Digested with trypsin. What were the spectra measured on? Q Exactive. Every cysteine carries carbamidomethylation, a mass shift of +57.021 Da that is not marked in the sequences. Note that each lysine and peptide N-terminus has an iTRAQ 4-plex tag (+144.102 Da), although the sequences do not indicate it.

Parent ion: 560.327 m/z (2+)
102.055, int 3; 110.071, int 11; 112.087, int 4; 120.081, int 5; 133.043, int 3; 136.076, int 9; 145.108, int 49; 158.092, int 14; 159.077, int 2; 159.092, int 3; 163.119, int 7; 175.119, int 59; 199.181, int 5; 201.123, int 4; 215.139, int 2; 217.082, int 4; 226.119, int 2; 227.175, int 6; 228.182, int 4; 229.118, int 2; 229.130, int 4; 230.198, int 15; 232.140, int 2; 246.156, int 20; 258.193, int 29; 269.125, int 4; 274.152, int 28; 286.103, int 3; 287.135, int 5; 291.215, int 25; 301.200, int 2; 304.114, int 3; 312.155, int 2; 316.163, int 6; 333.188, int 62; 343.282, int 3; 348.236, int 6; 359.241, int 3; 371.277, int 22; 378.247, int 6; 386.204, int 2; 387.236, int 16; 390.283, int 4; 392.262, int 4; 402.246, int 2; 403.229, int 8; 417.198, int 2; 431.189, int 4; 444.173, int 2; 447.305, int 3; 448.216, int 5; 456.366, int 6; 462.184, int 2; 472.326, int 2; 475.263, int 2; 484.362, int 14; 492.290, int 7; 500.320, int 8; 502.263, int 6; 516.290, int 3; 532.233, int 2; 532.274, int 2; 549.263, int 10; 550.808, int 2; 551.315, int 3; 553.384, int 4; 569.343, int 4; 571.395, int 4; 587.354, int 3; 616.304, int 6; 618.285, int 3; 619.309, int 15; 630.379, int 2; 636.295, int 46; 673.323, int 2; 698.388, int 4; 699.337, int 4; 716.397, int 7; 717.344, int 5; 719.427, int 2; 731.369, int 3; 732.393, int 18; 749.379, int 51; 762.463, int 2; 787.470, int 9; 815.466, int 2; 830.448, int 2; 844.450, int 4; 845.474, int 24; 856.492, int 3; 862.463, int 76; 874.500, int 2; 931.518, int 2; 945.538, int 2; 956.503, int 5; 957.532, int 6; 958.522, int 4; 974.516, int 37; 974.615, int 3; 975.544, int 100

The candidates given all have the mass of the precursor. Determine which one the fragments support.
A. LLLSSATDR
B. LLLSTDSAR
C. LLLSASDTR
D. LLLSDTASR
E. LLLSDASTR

B
Matches (b and y ions) = 10 for A, 15 for B, 10 for C, 12 for D and 10 for E.

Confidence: 99%
Peak assignments: 175.119 y1 | 246.156 y2 | 333.188 y3 | 448.216 y4 | 549.263 y5 | 636.295 y6 | 749.379 y7 | 862.463 y8 | 258.193 b1 | 371.277 b2 | 484.362 b3 | 571.395 b4 | 787.470 b6 | 874.500 b7 | 945.538 b8 | 158.092 y1-NH3 | 229.130 y2-NH3 | 316.163 y3-NH3 | 431.189 y4-NH3 | 532.233 y5-NH3 | 618.285 y6-H2O | 731.369 y7-H2O | 844.450 y8-H2O | 553.384 b4-H2O | 856.492 b7-H2O | 230.198 a1 | 343.282 a2 | 456.366 a3 | 159.077 internal SA | 199.181 internal LL-CO | 201.123 internal LS | 217.082 internal TD | 227.175 internal LL | 286.103 internal STD-H2O | 304.114 internal STD | 417.198 internal LSTD | 112.087 Imm-R-NH3 | 145.108 intact tag